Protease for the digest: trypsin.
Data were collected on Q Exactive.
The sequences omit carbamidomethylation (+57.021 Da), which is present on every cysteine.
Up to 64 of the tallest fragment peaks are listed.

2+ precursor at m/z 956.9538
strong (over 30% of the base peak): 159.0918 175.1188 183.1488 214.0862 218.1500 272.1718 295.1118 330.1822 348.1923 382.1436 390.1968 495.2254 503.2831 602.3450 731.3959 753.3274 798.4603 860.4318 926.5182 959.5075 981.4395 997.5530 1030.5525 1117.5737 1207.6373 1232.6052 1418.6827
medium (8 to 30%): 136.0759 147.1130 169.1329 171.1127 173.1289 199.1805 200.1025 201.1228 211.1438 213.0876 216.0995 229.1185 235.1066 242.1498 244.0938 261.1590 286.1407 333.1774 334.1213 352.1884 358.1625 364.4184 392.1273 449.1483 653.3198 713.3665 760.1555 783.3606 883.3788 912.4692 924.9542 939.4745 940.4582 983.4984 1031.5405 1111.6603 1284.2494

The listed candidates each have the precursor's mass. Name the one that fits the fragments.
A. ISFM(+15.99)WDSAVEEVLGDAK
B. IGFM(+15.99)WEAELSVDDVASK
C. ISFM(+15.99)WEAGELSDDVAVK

A, namely ISFM(+15.99)WDSAVEEVLGDAK.

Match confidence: near certain
Fragment annotation: y1 (147.1130), imm W (159.0918), int AV (171.1127), a2 (173.1289), b2 (201.1228), y2 (218.1500), int VE (229.1185), int SF (235.1066), int GDA (244.0938), int LGD (286.1407), int FM(+15.99) (295.1118), b3-H2O (330.1822), y3 (333.1774), int M(+15.99)W (334.1213), b3 (348.1923), int VEE (358.1625), int SFM(+15.99) (382.1436), y4 (390.1968), int M(+15.99)WD (449.1483), b4 (495.2254), y5 (503.2831), y6 (602.3450), y7 (731.3959), y14²⁺ (783.3606), y8 (860.4318), b7 (883.3788), p-CH4SO²⁺ (924.9542), y9 (959.5075), y10 (1030.5525), y11 (1117.5737), y12 (1232.6052), y13 (1418.6827)